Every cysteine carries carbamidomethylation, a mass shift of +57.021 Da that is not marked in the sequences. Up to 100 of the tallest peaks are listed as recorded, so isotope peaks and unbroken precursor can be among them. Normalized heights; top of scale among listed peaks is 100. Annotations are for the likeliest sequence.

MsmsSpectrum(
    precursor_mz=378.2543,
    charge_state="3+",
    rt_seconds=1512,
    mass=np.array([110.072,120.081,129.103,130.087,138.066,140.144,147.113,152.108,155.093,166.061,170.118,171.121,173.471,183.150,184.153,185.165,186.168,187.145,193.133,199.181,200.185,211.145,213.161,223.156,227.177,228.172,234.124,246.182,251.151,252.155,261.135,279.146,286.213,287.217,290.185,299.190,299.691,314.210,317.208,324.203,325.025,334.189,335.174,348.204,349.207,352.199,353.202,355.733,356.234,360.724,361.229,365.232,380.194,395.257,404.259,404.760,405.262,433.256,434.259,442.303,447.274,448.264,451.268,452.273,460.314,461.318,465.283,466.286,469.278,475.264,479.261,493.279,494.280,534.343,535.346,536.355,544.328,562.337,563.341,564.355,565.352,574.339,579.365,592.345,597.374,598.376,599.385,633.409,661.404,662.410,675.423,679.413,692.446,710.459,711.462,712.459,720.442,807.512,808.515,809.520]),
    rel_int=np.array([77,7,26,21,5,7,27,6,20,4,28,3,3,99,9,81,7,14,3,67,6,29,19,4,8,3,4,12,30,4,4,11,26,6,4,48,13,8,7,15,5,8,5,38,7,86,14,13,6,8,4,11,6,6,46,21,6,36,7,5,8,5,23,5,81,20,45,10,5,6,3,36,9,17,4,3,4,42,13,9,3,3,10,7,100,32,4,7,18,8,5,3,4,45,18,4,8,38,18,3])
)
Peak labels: y1 = 147.11 | y2 = 246.18 | y3 = 460.31 | y4 = 597.37 | y4²⁺ = 299.19 | y5 = 710.46 | y5²⁺ = 355.73 | y6 = 807.51 | y6²⁺ = 404.26 | b2 = 213.16 | y1-H2O = 129.10 | y1-NH3 = 130.09 | y2-H2O = 228.17 | y3-H2O = 442.30 | y4-H2O = 579.37 | a2 = 185.17 | internal PLH = 348.20 | internal HK(hib)V = 451.27 | internal LHK(hib) = 465.28 | internal PLHK(hib) = 562.34 | internal LHK(hib)V = 564.36 | internal PLHK(hib)V = 661.40 | H immonium = 110.07 | a2 iso1 = 186.17 | y4²⁺ iso1 = 299.69 | internal PLH iso1 = 349.21 | y5²⁺ iso1 = 356.23 | y6²⁺ iso1 = 404.76 | y6²⁺ iso2 = 405.26 | internal HK(hib)V iso1 = 452.27 | y3 iso1 = 461.32 | internal LHK(hib) iso1 = 466.29 | internal PLHK(hib) iso1 = 563.34 | y4 iso1 = 598.38 | y4 iso2 = 599.39 | internal PLHK(hib)V iso1 = 662.41 | y5 iso1 = 711.46 | y5 iso2 = 712.46 | y6 iso1 = 808.52 | y6 iso2 = 809.52
Top hit: VLLPLHK(hib)VK (confidence 90%)
Formula: C55H97N13O12; Calculated monoisotopic mass: 1131.7380 Da; Error: +2.7 ppm

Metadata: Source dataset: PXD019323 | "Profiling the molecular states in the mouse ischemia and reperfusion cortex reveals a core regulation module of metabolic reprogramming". Sample: Mus musculus. Brain tissue lysed in 8 M urea, reduced, alkylated, trypsin digested; lactylpeptides enriched with pan anti-lactyllysine antibody beads; nanoLC (EASY-nLC 1000, 15 cm C18) on Q Exactive Plus, DDA top 12. Proteolysis: trypsin. Fragmentation: HCD; instrument: Q Exactive Plus.